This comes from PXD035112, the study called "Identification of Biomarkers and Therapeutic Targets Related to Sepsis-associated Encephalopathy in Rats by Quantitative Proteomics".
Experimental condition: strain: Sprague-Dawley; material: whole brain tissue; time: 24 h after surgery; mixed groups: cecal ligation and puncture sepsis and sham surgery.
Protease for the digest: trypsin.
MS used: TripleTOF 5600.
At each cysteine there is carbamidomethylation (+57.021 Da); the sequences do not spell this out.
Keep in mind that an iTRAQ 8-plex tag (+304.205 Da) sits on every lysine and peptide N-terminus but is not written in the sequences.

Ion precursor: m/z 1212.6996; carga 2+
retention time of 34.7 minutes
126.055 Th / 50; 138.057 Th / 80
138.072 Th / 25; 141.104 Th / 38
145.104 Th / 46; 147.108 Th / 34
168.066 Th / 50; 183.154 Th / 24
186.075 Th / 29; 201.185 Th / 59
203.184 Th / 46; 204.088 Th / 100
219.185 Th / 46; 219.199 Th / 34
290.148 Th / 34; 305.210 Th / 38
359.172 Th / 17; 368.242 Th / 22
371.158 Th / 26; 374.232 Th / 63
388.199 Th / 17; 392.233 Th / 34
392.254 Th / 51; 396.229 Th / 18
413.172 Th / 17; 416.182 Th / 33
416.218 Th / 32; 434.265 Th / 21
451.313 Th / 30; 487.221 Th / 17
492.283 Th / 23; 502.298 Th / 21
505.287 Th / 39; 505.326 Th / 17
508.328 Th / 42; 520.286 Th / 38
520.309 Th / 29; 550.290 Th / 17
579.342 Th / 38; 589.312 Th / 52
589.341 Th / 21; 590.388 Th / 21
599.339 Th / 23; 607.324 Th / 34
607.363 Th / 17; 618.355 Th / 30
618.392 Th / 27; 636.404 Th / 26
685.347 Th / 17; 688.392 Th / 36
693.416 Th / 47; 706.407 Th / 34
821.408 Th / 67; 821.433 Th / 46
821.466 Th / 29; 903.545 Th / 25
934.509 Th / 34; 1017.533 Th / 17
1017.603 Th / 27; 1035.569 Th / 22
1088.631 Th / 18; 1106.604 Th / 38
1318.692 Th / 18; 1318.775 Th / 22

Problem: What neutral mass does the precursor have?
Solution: Evaluating 2 × (m/z − 1.00728) gives 2423.385 Da.

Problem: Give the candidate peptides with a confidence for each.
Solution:
  SQSVDITAPGFNPLGGAGK: very strong, 99%

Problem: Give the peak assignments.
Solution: int. FNP 359.172; y1 451.313; b2-H2O 502.298; b2 520.309; a3 579.342; b3 607.324; y4-H2O 618.392; y4 636.404; b4-H2O 688.392; y5 693.416; b4 706.407; b5 821.433; y7 903.545; b6 934.509; b7-H2O 1017.533; y8 1017.603; b7 1035.569; b8 1106.604

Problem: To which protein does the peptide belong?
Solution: Oxidation resistance protein 1 (Oxr1, A0A8I6A1T7), residues 29 to 47.

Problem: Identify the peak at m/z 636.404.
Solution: m/z 636.404: y4, the last 4 residues (GAGK), charge 1+.

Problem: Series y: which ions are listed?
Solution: y1, y4, y5, y7 and y8.

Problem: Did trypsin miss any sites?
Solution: No.